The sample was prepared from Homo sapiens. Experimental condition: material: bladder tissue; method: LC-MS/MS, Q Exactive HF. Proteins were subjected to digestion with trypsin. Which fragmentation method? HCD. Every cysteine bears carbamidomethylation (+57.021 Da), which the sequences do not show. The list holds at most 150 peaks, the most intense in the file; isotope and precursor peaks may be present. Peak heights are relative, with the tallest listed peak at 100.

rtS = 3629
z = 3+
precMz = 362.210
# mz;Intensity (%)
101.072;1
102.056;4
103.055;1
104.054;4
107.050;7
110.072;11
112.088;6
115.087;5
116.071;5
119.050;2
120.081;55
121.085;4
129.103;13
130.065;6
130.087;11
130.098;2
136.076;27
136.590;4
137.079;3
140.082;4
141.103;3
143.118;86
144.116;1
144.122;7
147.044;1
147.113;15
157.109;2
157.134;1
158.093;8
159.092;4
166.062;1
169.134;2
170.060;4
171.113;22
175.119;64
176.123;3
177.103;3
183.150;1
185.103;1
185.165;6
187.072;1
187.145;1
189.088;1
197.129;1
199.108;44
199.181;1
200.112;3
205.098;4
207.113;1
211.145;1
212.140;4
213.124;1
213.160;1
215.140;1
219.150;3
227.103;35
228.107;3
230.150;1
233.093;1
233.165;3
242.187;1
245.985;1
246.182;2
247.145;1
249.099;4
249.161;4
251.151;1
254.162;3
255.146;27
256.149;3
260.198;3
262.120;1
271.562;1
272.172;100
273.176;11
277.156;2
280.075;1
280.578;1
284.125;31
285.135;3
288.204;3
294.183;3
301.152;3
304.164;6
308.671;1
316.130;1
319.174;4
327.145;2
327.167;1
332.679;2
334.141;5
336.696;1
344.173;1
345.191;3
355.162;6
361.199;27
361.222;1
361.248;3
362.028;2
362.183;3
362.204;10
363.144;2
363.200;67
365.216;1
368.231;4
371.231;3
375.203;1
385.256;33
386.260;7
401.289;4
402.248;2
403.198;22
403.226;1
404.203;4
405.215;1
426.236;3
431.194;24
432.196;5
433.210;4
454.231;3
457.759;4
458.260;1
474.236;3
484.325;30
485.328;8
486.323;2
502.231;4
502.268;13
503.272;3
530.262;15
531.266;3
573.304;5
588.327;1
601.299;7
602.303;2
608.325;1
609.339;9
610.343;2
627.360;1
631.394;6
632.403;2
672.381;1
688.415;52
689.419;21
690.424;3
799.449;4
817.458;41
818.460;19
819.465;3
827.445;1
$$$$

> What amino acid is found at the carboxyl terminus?
Residue: arginine (R).

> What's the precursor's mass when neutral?
Result 1083.608 Da; calc: (m/z − 1.00728) × 3.

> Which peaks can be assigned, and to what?
102.056 imm(E), 112.088 imm(R-NH3), 120.081 imm(F), 121.085 imm(F) iso1, 136.590 y(2)(2+), 143.118 a(2), 144.122 a(2) iso1, 157.109 y(1)-H2O, 158.093 y(1)-NH3, 169.134 internal VP-CO, 171.113 b(2), 175.119 y(1), 176.123 y(1) iso1, 177.103 internal GF-CO, 183.150 internal IP-CO, 185.165 internal VI-CO, 187.072 internal EG, 197.129 internal VP, 199.108 internal PE-CO, 200.112 internal PE-CO iso1, 205.098 internal GF, 211.145 internal IP, 213.160 internal VI, 219.150 internal FV-CO, 227.103 internal PE, 228.107 internal PE iso1, 247.145 internal FV, 254.162 y(2)-H2O, 255.146 y(2)-NH3, 256.149 y(2)-NH3 iso1, 272.172 y(2), 273.176 y(2) iso1, 284.125 internal PEG, 304.164 internal GFV, 316.130 internal EGF-H2O, 334.141 internal EGF, 368.231 y(3)-NH3, 385.256 y(3), 386.260 y(3) iso1, 426.236 a(5), 431.194 internal PEGF, 432.196 internal PEGF iso1, 433.210 internal EGFV, 454.231 b(5), 457.759 y(8)(2+), 458.260 y(8)(2+) iso1, 484.325 y(4), 485.328 y(4) iso1, 530.262 internal PEGFV, 531.266 internal PEGFV iso1, 573.304 a(6), 601.299 b(6), 602.303 b(6) iso1, 631.394 y(5), 632.403 y(5) iso1, 688.415 y(6), 689.419 y(6) iso1, 690.424 y(6) iso2, 799.449 y(7)-H2O, 817.458 y(7), 818.460 y(7) iso1, 819.465 y(7) iso2

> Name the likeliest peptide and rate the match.
AVPEGFVIPR
Match confidence: very strong
Runners-up: none found